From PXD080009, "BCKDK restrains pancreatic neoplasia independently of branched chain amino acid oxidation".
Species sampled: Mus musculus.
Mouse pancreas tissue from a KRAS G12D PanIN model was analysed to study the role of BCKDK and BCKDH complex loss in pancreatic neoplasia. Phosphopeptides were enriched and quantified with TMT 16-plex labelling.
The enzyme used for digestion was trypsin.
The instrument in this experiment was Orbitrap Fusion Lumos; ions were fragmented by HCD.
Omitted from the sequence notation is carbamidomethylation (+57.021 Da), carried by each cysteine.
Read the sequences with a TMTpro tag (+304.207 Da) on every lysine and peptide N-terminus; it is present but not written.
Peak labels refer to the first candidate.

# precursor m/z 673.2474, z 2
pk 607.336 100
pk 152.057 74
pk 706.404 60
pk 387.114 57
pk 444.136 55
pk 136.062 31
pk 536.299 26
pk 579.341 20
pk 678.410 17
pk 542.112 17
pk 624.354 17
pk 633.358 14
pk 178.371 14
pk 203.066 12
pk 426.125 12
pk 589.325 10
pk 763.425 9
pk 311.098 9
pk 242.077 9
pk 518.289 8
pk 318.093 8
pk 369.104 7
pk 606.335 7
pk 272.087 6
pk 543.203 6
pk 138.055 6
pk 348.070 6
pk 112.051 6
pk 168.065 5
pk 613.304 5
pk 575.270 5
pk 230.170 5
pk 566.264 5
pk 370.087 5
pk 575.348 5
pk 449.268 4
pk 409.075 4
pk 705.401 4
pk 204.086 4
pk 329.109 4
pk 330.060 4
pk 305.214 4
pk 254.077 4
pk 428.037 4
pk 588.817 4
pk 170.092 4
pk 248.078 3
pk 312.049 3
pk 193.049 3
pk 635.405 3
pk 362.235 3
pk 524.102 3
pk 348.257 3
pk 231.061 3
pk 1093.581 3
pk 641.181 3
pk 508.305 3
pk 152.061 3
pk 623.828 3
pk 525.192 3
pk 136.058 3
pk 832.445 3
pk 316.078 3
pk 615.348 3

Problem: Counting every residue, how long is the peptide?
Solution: It has 10 residues.

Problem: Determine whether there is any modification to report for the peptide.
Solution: Yes. To report: phosphorylation on S7 and phosphorylation on S9.

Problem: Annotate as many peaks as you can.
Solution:
mz,ion
362.235,b1
449.268,b2
536.299,b3
607.336,b4
706.404,b5
763.425,b6
203.066,y2-H3PO4
318.093,y3-H3PO4
542.112,y5-H3PO4
641.181,y6-H3PO4
518.289,b3-H2O
589.325,b4-H2O
832.445,b7-H3PO4
508.305,a3
579.341,a4
678.410,a5
305.214,cleaved tag

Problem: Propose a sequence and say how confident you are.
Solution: GSSAVGS[+79.9663]DS[+79.9663]D
Probability correct: 99%
Next best: nothing close

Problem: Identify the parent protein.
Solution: Integrator complex subunit 3 (Ints3, Q7TPD0), residues 1032 to 1041.

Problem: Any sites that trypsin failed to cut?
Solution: The peptide contains none.

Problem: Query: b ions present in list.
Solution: b1, b2, b3, b4, b5 and b6.

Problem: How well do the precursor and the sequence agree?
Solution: Expected m/z 673.2477; deviation -0.4 ppm.